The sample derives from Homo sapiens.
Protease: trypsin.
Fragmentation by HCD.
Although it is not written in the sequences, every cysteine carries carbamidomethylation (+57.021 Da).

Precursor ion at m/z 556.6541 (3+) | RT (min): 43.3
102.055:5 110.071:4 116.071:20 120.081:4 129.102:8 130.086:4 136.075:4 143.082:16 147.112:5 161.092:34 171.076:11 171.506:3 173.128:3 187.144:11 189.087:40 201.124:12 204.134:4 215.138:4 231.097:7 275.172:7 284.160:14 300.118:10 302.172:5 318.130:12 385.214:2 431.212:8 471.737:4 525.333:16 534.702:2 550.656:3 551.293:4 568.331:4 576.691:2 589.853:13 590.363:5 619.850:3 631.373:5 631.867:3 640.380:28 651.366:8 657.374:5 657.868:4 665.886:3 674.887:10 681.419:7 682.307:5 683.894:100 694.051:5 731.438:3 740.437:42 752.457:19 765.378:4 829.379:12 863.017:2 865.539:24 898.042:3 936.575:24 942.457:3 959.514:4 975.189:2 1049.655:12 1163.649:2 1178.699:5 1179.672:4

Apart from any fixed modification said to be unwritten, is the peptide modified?
None to report.

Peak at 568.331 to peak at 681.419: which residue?
gap=113.088; residue=leucine or isoleucine (L/I); residue mass=113.084

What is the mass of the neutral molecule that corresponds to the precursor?
The calculation (m/z − 1.00728) × 3 returns 1666.940 Da.

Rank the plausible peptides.
STISTELALALRHAGK
Estimated probability: 99%

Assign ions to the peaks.
102.055 imm(E) | 110.071 imm(H) | 129.102 y1-H2O | 130.086 y1-NH3 | 147.112 y1 | 161.092 a2 | 171.076 b2-H2O | 173.128 internal IS-CO | 187.144 internal TI-CO | 189.087 b2 | 201.124 internal IS | 204.134 y2 | 215.138 internal TI | 231.097 internal TE | 275.172 y3 | 284.160 b3-H2O | 300.118 internal STE-H2O | 302.172 b3 | 318.130 internal STE | 431.212 internal ISTE | 525.333 y10²⁺ | 550.656 prec-H2O³⁺ | 568.331 y5 | 589.853 y11²⁺ | 631.373 y12-H2O²⁺ | 631.867 y12-NH3²⁺ | 640.380 y12²⁺ | 674.887 y13-H2O²⁺ | 681.419 y6 | 683.894 y13²⁺ | 731.438 y14-H2O²⁺ | 740.437 y14²⁺ | 752.457 y7 | 865.539 y8 | 936.575 y9 | 1049.655 y10 | 1178.699 y11